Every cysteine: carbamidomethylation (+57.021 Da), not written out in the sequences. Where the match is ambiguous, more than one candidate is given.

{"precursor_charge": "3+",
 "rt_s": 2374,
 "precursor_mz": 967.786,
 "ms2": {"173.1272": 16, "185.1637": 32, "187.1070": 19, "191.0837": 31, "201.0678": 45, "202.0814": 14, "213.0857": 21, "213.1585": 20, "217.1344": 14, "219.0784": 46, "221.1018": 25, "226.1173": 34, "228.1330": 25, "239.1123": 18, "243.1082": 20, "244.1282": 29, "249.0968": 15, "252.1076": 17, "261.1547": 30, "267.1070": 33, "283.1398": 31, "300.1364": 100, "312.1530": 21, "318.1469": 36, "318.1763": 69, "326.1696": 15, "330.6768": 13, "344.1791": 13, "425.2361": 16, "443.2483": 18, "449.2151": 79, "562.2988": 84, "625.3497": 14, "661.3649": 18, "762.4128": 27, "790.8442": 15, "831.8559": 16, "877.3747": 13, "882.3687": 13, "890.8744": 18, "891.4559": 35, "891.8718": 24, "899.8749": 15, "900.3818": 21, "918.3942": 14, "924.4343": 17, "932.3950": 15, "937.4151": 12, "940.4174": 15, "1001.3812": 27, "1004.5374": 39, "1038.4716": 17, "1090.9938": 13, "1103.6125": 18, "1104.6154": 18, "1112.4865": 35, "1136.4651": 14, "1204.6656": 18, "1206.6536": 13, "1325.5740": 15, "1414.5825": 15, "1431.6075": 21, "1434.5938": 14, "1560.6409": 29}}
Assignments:
- y2+, 261.1547
- y3+, 318.1763
- y4+, 449.2151
- y5+, 562.2988
- y6+, 661.3649
- y7+, 762.4128
- y8+, 891.4559
- y9+, 1004.5374
- y10+, 1103.6125
- y11+, 1204.6656
- b2+, 219.0784
- b3+, 318.1469
- b8+, 924.4343
- b9+, 1038.4716
- b12+, 1431.6075
- b13+, 1560.6409
- b15++, 899.8749
- y2-NH3+, 244.1282
- b2-H2O+, 201.0678
- b3-H2O+, 300.1364
- b12-NH3+, 1414.5825
- b15-H2O++, 890.8744
- b16-H2O++, 940.4174
- b19-NH3++, 1112.4865
- a2+, 191.0837
- int(VL-CO), 185.1637
- int(SV), 187.1070
- int(VL), 213.1585
- int(HT-H2O), 221.1018
- int(LN), 228.1330
- int(HT), 239.1123
- int(NQ), 243.1082
- int(EH-H2O), 249.0968
- int(NH), 252.1076
- int(EH), 267.1070
- int(LET-H2O), 326.1696
- int(LET), 344.1791
- int(TVLE), 443.2483
- b15++ isotope, 900.3818
- y10+ isotope, 1104.6154
Plausible peptides:
1) MSVLNQNHNMFDEHTVLETVLMGNK (99%)
Monoisotopic mass: 2900.3619 Da; Source protein: Probable ATP-binding protein YbiT (Fjoh_4550, A5FB71); Taxon: Flavobacterium johnsoniae; Observed mass: 2900.336 Da; Stretches of unproven order: M1-S2, L4-H8, M10-D12, N24-K25

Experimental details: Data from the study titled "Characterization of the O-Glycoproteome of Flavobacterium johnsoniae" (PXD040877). Organism(s): Flavobacterium johnsoniae UW101. The sample: strain: UW101; material: soluble fraction; extract: SDS-PAGE gel bands, trypsin digest. Protein cleavage by trypsin. MS used: Orbitrap Fusion Lumos.